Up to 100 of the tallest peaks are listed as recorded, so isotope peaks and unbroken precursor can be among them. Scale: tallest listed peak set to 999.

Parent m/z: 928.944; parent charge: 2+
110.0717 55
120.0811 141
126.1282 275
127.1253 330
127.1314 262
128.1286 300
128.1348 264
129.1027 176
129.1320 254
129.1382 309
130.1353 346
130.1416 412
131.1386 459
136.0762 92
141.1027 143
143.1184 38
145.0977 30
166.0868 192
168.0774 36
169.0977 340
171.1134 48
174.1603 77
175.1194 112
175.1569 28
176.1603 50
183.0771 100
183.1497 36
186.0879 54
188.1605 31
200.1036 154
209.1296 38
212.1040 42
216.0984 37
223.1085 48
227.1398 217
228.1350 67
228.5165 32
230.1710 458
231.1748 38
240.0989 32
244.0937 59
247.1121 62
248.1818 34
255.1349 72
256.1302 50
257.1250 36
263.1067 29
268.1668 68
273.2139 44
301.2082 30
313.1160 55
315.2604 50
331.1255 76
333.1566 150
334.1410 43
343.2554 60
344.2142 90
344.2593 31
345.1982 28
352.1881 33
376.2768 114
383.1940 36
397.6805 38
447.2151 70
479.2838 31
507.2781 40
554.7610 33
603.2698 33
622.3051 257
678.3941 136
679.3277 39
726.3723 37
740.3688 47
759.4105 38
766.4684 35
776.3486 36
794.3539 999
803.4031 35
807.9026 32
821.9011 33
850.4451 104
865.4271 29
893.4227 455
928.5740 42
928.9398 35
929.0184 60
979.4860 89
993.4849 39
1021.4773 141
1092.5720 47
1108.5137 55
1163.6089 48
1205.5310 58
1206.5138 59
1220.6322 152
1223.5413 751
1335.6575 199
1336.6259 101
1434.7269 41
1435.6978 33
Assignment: (tmt)-NYDGDVQSDIVAQGF [near certain]
Chemical formula: C78[13C]4H122N19[15N]O29; Precursor neutral mass: 1855.873 Da; Specificity: one end was not made by the enzyme; Order not shown by the fragments: A12-Q13
Fragment annotation: 120.0811 [F immonium], 126.1282 [tag reporter], 127.1253 [tag reporter], 127.1314 [tag reporter], 128.1286 [tag reporter], 128.1348 [tag reporter], 129.1320 [tag reporter], 129.1382 [tag reporter], 130.1353 [tag reporter], 130.1416 [tag reporter], 131.1386 [tag reporter], 136.0762 [Y immonium], 143.1184 [internal VA-CO], 166.0868 [y1+], 171.1134 [internal VA], 186.0879 [internal QG], 200.1036 [internal AQ], 216.0984 [internal QS], 223.1085 [y2+], 228.1350 [internal VQ], 230.1710 [tag ion], 231.1748 [tag ion isotope], 257.1250 [internal AQG], 313.1160 [internal QSD-H2O], 331.1255 [internal QSD], 333.1566 [y3-H2O+], 334.1410 [y3-NH3+], 344.2142 [b1+], 479.2838 [a2+], 507.2781 [b2+], 622.3051 [b3+], 679.3277 [b4+], 776.3486 [b5-H2O+], 794.3539 [b5+], 865.4271 [a6+], 893.4227 [b6+], 993.4849 [a7+], 1021.4773 [b7+], 1108.5137 [b8+], 1205.5310 [b9-H2O+], 1206.5138 [b9-NH3+], 1223.5413 [b9+], 1336.6259 [b10+], 1435.6978 [b11+]

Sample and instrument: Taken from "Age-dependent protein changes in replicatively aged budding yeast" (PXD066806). The sample was prepared from Saccharomyces cerevisiae. Nuclei isolated with a kit, bead-beaten in urea buffer, reduced, alkylated, methanol/chloroform precipitated, trypsin digested, C18 desalted, TMT labelled and pooled; nano C18 LC, 2 h gradient, Q Exactive HF-X, HCD MS2. Experimental condition: strain: BY4743 (diploid); material: isolated nuclei. The protease used was trypsin.